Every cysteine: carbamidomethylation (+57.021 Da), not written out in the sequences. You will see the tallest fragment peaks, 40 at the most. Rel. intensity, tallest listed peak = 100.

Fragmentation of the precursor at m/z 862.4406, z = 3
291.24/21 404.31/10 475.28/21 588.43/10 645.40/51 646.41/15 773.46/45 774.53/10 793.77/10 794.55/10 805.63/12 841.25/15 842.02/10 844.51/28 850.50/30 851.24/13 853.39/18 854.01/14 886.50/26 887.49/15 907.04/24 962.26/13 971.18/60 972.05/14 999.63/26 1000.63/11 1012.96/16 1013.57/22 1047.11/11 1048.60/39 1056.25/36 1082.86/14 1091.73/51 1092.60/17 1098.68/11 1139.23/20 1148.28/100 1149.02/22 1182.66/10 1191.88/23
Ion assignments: 291.24 y3, 404.31 y4, 475.28 y5, 588.43 y6, 645.40 y7, 773.46 y8, 886.50 y9, 999.63 y10, 850.50 b16^2, 907.04 b17^2, 971.18 b18^2, 1056.25 b20^2, 1091.73 b21^2, 1148.28 b22^2, 1191.88 b23^2, 1047.11 b20-H2O^2, 1139.23 b22-H2O^2, 1182.66 b23-H2O^2, 853.39 y16^2 or a9, 646.41 y7+i, 774.53 y8+i, 887.49 y9+i, 1000.63 y10+i
Hits:
1. VGVCTLHGGTLEDSCLLQGLAISGK, fairly confident, 90%
Modifications: only the fixed ones
Molecular formula: C109H185N31O37S2
Share of listed intensity explained: 70%
Bonds covered: 9 of 24
Residues the ladder does not order: V1-C15, G24-K25

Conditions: Experimental condition: run type: standard; material: synthetic tryptic peptide pool. Acquired on Orbitrap Fusion ETD with CID. MS2 resolution: low (0.5 m/z tolerance). Sample: chemically synthesised peptides.